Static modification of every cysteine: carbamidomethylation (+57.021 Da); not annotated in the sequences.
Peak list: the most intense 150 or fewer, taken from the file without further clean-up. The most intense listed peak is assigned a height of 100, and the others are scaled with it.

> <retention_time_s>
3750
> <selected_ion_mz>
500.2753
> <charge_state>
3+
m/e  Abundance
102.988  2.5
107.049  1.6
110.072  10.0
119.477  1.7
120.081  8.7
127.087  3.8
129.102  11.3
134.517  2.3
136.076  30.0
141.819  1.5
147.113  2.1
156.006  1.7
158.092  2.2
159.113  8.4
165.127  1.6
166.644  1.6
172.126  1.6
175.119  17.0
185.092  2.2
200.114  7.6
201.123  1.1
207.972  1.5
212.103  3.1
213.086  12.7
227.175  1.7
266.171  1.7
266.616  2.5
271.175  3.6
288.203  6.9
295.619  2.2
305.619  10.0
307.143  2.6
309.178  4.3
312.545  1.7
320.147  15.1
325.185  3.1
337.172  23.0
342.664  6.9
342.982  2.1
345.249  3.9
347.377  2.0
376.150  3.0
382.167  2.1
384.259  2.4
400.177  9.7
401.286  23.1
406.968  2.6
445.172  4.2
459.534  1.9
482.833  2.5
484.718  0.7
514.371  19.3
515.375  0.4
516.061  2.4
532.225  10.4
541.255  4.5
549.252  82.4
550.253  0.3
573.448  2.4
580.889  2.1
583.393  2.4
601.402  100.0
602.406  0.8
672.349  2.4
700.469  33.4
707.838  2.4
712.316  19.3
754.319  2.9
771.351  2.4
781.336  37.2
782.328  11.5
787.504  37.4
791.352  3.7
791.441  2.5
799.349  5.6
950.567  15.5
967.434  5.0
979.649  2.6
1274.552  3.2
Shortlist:
  (+43.01)-RHPDYSVSLLLR (90%)
Mods: carbamylation on the N-terminus
Mass error: -0.8 ppm
Source protein: Albumin (Alb, P07724)
Species: Mus musculus
Neutral mass: 1497.804 Da
Residues whose order the peaks leave open: P3-D4
Peak annotations:
- y_5, 601.40
- b_4, 549.25
- y_7, 787.50
- b_6-H2O, 781.34
- y_6, 700.47
- imm. Y, 136.08
- y_3, 401.29
- b_2, 337.17
- y_4, 514.37
- b_5, 712.32
- y_1, 175.12
- y_8, 950.57
- b_2-NH3, 320.15
- PD internal, 213.09
- b_4-NH3, 532.23
- imm. H, 110.07
- b_6++, 400.18
- b_1, 200.11
- y_2, 288.20
- b_6, 799.35
- b_8-H2O, 967.43
- b_9-NH3++, 541.26
- a_2, 309.18
- y_2-NH3, 271.18
- PDY internal, 376.15
- b_4-NH3++, 266.62
- a_6, 771.35
- y_3-NH3, 384.26
- y_5-H2O, 583.39
- y_1-NH3, 158.09
- PD-CO internal, 185.09
- LL internal, 227.18
- SL internal, 201.12
- y_5 iso1, 602.41
- b_8-NH3++, 484.72
- y_4 iso1, 515.38
- b_4 iso1, 550.25

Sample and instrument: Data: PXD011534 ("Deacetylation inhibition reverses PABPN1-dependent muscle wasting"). Organism of origin: Mus musculus. The study asks how reduced PABPN1 levels cause muscle wasting by comparing proteome and acetylome of mouse muscles expressing shRNA against PABPN1 with control muscles. Acetylated peptides were enriched with anti-acetyl-lysine beads and analysed alongside total proteomes. The protease used was trypsin. Measurements were performed with Q Exactive as the instrument.